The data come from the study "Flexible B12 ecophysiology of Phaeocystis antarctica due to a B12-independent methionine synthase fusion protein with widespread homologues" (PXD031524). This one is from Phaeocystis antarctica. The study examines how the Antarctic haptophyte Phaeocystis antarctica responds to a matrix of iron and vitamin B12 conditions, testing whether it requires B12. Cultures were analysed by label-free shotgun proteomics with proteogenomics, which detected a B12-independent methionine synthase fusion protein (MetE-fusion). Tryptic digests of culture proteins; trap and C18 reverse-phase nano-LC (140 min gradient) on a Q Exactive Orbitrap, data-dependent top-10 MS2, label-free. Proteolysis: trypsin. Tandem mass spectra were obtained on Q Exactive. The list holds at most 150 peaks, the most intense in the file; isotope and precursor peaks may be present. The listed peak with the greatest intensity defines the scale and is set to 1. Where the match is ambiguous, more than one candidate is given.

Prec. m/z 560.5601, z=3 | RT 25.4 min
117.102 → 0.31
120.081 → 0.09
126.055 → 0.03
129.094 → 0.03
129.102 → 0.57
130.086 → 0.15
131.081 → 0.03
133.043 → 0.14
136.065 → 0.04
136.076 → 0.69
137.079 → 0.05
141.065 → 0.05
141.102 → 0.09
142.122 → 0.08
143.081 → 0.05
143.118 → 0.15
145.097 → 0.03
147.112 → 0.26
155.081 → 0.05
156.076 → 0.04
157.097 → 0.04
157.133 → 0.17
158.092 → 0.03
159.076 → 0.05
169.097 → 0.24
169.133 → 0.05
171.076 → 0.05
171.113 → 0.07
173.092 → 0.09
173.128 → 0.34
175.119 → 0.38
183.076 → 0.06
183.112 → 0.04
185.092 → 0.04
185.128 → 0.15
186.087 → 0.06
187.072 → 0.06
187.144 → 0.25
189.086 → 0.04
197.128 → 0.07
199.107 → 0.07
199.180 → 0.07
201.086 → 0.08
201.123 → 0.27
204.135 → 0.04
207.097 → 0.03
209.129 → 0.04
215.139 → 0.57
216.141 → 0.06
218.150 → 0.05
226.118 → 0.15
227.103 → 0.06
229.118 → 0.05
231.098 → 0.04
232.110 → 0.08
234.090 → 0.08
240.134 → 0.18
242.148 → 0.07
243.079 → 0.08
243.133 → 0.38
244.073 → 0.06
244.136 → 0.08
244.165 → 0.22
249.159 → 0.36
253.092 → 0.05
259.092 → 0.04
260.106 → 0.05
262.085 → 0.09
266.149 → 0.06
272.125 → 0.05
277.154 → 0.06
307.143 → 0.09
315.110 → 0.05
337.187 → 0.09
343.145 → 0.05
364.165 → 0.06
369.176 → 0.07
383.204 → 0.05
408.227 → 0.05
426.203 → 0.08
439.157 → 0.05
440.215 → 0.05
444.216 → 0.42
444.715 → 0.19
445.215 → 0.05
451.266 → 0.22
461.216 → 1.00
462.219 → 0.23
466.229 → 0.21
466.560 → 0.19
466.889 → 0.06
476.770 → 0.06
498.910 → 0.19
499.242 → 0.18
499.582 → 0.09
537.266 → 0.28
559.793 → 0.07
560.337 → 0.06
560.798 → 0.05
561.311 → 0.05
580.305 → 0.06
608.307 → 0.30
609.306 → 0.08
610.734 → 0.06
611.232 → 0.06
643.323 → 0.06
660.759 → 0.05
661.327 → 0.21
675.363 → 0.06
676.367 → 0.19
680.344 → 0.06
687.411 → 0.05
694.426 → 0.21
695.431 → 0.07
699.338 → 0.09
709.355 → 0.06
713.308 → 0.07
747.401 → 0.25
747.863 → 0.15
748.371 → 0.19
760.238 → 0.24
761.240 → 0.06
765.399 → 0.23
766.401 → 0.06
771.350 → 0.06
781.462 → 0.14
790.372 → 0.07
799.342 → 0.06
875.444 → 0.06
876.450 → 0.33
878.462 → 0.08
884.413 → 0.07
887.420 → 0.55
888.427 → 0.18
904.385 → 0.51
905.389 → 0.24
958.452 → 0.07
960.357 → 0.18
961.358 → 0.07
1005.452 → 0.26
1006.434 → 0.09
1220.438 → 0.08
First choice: VC[Carbamidomethyl]TVTC[Carbamidomethyl]MDHDPGC[Carbamidomethyl]K - 90%
Formula: C65H106N20O24S4; Calculated monoisotopic mass: 1678.6572 Da; Precursor error: +0.8 ppm; Intensity explained: 15%; Cleavages seen: 7 of 13; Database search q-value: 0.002; Precursor neutral mass: 1678.658 Da
Annotation: 147.112 y(1), 307.143 y(2), 364.165 y(3), 461.216 y(4), 713.308 y(6), 1220.438 y(10), 610.734 y(10)++, 260.106 b(2), 129.102 y(1)-H2O, 130.086 y(1)-NH3, 343.145 b(3)-H2O, 232.110 a(2), 133.043 immonium C(cam), 462.219 y(4) isotope, 611.232 y(10)++ isotope